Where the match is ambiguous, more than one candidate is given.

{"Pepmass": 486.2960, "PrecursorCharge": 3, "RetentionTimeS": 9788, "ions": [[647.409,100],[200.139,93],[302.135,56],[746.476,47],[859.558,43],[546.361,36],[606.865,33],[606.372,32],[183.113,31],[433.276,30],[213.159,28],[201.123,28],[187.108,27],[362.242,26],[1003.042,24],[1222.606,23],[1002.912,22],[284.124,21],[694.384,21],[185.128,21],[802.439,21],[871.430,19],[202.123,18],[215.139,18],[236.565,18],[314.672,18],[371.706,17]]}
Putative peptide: NLQELLVTLASKK
Confidence in the match: firm
Modifications: none; Precursor error: +0.1 ppm; Bonds covered: 6 of 12; Neutral mass: 1455.866 Da; Residues the ladder does not order: N1-L5, S11-K13
Labelled peaks:
y3	362.242
y4	433.276
y5	546.361
y6	647.409
y7	746.476
y8	859.558
y11-H2O++	606.372
y11-NH3++	606.865
a2	200.139
internal-VT-H2O	183.113
internal-LA	185.128
internal-VT	201.123
internal-LV	213.159
internal-TL	215.139

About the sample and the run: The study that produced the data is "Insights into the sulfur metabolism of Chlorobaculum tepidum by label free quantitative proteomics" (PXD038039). Sample species: Chlorobaculum tepidum TLS. The sample: material: whole cell lysate; time: 40 hours post incubation. Cleaved with trypsin. Fragmentation was done with HCD.